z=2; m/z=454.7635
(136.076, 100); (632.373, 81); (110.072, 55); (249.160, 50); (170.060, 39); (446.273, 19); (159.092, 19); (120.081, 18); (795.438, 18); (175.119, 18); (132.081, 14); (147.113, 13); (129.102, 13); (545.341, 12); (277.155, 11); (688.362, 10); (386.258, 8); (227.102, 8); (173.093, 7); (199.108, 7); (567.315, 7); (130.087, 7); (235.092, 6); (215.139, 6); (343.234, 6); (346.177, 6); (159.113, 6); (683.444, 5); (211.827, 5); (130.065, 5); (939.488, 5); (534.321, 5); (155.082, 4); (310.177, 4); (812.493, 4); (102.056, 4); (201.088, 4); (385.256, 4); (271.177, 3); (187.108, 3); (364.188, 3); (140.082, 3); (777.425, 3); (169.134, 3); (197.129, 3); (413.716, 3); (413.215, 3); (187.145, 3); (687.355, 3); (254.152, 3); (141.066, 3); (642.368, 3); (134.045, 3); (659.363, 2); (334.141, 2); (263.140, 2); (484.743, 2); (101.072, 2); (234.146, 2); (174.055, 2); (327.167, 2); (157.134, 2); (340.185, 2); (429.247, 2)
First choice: LYSVGTLR
Certainty: high
Mods: none | Molecular formula: C41H69N11O12 | Mass error: -0.3 ppm | Share of listed intensity explained: 51% | Cleavages seen: 5 of 7 | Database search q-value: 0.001 | Neutral mass: 907.512 Da | Specificity: one end was not made by the enzyme | Residues whose order the peaks leave open: G5-L7
Peak labels: 175.119 = y1; 446.273 = y4; 545.341 = y5; 632.373 = y6; 795.438 = y7; 277.155 = b2; 364.188 = b3; 271.177 = y2-NH3; 429.247 = y4-NH3; 777.425 = y7-H2O; 346.177 = b3-H2O; 249.160 = a2; 159.113 = SV-CO internal; 187.108 = SV internal; 187.145 = TL-CO internal; 197.129 = TL-H2O internal; 215.139 = TL internal; 136.076 = imm Y

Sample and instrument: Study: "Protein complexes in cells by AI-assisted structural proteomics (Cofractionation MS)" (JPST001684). The analysed material came from Bacillus subtilis subsp. subtilis str. 168. Sample conditions: strain: 168. The proteins had been digested by trypsin. Acquisition was done on Q Exactive.